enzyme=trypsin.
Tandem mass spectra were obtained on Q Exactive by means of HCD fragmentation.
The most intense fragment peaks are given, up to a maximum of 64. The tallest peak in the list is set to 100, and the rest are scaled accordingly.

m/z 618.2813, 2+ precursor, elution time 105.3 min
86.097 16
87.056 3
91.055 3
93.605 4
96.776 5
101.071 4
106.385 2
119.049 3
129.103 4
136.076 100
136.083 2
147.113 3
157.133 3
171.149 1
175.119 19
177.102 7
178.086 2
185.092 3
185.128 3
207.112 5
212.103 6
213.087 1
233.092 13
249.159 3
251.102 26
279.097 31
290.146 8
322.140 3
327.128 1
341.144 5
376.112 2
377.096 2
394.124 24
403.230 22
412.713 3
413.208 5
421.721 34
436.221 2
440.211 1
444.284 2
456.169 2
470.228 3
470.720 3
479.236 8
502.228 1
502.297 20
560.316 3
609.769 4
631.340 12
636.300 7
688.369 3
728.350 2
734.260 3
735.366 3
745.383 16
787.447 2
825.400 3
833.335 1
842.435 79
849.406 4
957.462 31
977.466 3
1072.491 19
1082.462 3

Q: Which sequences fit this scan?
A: YDDPNEVLDR [0.99]

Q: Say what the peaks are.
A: 136.08 -> imm(Y) | 842.44 -> y7 | 421.72 -> y7^2+ | 957.46 -> y8 | 279.10 -> b2 | 251.10 -> a2 | 394.12 -> b3 | 403.23 -> y3 | 502.30 -> y4 | 175.12 -> y1 | 1072.49 -> y9 | 745.38 -> y6 | 86.10 -> imm(L/I) | 631.34 -> y5 | 290.15 -> y2 | 479.24 -> y8^2+ | 212.10 -> int(PN) | 341.14 -> int(PNE) | 413.21 -> y7-17^2+ | 609.77 -> precursor-17^2+ | 734.26 -> b6 | 185.09 -> int(DP-28) | 412.71 -> y7-18^2+ | 470.72 -> y8-17^2+ | 470.23 -> y8-18^2+ | 87.06 -> imm(N) | 728.35 -> y6-17 | 376.11 -> b3-18 | 456.17 -> int(DPNE) | 213.09 -> int(DP) | 440.21 -> int(PNEV) | 833.34 -> b7 | 327.13 -> int(DPN)

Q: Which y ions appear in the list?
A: y1, y2, y3, y4, y5, y6, y7, y8 and y9.

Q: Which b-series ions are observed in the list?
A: b2, b3, b6 and b7.

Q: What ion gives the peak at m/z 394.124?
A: It is b3 at m/z 394.124: the first 3 residues (YDD), charge 1+.

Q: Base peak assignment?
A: At m/z 136.076 the ion is imm(Y), which denotes the immonium ion of tyrosine.